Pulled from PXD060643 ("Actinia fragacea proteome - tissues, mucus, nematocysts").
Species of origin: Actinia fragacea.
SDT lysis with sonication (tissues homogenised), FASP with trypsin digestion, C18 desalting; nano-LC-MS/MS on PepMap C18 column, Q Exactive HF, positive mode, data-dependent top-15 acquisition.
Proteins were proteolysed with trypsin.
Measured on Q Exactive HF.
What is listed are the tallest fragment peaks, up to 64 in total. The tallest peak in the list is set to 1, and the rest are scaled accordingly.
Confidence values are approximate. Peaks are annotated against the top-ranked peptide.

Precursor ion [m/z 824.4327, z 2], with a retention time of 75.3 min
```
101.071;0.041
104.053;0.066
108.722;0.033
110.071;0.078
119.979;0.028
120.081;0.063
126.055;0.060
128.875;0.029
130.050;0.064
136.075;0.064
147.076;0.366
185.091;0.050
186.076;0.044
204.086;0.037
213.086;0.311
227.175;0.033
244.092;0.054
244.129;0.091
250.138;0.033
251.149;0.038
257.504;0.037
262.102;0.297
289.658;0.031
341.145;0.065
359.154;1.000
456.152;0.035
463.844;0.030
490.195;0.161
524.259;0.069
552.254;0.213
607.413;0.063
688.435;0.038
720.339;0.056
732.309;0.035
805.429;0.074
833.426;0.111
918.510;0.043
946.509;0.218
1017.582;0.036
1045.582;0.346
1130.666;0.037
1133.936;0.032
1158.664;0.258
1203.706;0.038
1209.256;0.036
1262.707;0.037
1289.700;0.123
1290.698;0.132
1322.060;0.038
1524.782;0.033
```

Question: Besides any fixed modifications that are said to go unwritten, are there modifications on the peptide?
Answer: The answer is no.

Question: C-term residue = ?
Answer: Residue: glutamine (Q).

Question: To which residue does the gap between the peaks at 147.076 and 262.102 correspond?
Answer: It works out to 115.026, which fits aspartate (D) (residue mass 115.027).

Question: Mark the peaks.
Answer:
  147.076 y1
  262.102 y2
  359.154 y3
  490.195 y4
  552.254 b4
  720.339 b6
  833.426 b7
  946.509 b8
  1045.582 b9
  1158.664 b10
  1289.700 b11
  130.050 y1-NH3
  244.092 y2-H2O
  341.145 y3-H2O
  524.259 a4
  805.429 a7
  918.510 a8
  1017.582 a9
  1130.666 a10
  185.091 PD-CO internal
  213.086 PD internal
  227.175 IL internal
  251.149 LH internal
  607.413 PAILVI internal
  101.071 Imm-Q
  104.053 Imm-M
  110.071 Imm-H
  1290.698 b11 iso1

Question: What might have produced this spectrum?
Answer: {"WDLHPAILVIMPDQ": "99%"}

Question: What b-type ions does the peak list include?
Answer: b4, b6, b7, b8, b9, b10 and b11.

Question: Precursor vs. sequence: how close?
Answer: +1.1 ppm, based on a calculated m/z of 824.4318.

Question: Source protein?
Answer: Uncharacterized protein LOC116306312 (LOC116306312, A0A6P8J3P4, Actinia tenebrosa), residues 692 to 705.